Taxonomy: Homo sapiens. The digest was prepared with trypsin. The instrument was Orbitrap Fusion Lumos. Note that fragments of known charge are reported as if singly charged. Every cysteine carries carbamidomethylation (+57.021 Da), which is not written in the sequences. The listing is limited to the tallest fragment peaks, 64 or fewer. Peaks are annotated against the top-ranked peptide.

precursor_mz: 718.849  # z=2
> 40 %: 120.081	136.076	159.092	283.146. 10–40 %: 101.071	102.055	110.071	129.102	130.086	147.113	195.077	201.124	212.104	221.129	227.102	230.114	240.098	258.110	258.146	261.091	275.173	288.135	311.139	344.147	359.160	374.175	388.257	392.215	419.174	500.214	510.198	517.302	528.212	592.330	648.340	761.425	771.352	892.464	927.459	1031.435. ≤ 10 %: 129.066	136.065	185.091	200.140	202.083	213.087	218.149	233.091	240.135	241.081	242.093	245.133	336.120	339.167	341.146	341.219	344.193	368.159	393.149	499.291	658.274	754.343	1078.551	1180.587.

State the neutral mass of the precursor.
1435.683 Da [(m/z − 1.00728) × 2].

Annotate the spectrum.
a1 at 101.071; immonium E at 102.055; y1-H2O at 129.102; y1-NH3 at 130.086; y1 at 147.113; immonium W at 159.092; a2 at 230.114; b2-H2O at 240.098; b2-NH3 at 241.081; b2 at 258.110; y2-NH3 at 258.146; y2 at 275.173; b3-H2O at 341.146; b3 at 359.160; int LME at 374.175; y3 at 388.257; int TWM at 419.174; y4-H2O at 499.291; y4 at 517.302; b4-NH3 at 528.212; y5 at 648.340; b5-H2O at 658.274; y6 at 761.425; b6-H2O at 771.352; y7 at 892.464; b8-H2O at 1031.435; y8 at 1078.551

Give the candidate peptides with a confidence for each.
QETWMLMELQK
Confidence: very strong, 99%
Alternatives: none

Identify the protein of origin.
Desmoplakin (DSP, P15924), residues 664 to 674.